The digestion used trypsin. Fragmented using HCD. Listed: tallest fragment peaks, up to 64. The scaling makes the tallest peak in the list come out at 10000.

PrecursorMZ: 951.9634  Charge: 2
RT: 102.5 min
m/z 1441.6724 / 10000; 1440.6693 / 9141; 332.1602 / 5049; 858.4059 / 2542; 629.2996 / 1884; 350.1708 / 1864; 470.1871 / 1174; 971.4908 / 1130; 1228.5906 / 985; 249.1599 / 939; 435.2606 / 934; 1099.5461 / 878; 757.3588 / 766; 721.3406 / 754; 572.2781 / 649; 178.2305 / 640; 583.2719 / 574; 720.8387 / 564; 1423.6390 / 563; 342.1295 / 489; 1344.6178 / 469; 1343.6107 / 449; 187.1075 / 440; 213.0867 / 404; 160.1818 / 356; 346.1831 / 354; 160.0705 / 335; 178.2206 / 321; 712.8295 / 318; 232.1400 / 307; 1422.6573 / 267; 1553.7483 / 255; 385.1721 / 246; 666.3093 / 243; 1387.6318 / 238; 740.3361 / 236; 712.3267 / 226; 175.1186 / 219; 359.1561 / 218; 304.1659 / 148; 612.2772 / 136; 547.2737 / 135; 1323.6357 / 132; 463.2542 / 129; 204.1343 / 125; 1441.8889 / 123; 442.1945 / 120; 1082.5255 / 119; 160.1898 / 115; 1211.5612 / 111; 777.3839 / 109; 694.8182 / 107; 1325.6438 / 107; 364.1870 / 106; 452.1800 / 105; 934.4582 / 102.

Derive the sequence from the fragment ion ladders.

The precursor ion at m/z 951.9634 carries charge 2+, so its neutral mass is 1901.912 Da.

y ladder from the C-terminus, baseline water + proton = 19.018:
y1 175.1186: +156.1008 = R
y2 232.1400: +57.0214 = G
y3 346.1831: +114.0431 = N
y5 572.2781: +226.0950 = a mass that would fit E + P
y6 629.2996: +57.0215 = G
y7 757.3588: +128.0592 = Q
y8 858.4059: +101.0471 = T
y9 971.4908: +113.0849 = L/I
y10 1099.5461: +128.0553 = Q
y11 1228.5906: +129.0445 = E
y12 1343.6107: +115.0201 = D
y13 1440.6693: +97.0586 = P
y14 1553.7483: +113.0790 = L/I
The last y ion falls 349.17 short of MH+, which corresponds to an unread stretch

b series from the N-terminal end, starting value H+ (1.007):
b2 187.1075: +186.1002 = a mass that would fit S + V
b3 350.1708: +163.0633 = Y
b4 463.2542: +113.0834 = L/I

These steps get as far as [186.1002 Da]YLPDEQLTQG[226.0950 Da]NGR, leaving the gaps open. Any L could be I.

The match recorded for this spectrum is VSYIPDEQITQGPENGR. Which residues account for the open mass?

The gap of 186.1002 is VS, calculated 186.100.
The gap of 226.0950 is PE, calculated 226.095.
The peptide's calculated mass is 1901.912 Da.

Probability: 99%
Fragment assignments:
* 175.1186 = y1
* 232.1400 = y2
* 346.1831 = y3
* 572.2781 = y5
* 629.2996 = y6
* 757.3588 = y7
* 858.4059 = y8
* 971.4908 = y9
* 1099.5461 = y10
* 1228.5906 = y11
* 1343.6107 = y12
* 1440.6693 = y13
* 720.8387 = y13(2+)
* 1553.7483 = y14
* 777.3839 = y14(2+)
* 187.1075 = b2
* 350.1708 = b3
* 463.2542 = b4
* 612.2772 = y6-NH3
* 740.3361 = y7-NH3
* 1082.5255 = y10-NH3
* 1211.5612 = y11-NH3
* 1422.6573 = y13-H2O
* 1423.6390 = y13-NH3
* 712.3267 = y13-NH3(2+)
* 332.1602 = b3-H2O
* 435.2606 = a4
* 213.0867 = int. PD
* 342.1295 = int. PDE
* 364.1870 = int. SYI
* 470.1871 = int. PDEQ
* 583.2719 = int. PDEQI
* 712.8295 = y13-NH3(2+) M+1
* 721.3406 = y13(2+) M+1
* 1344.6178 = y12 M+1
* 1441.6724 = y13 M+1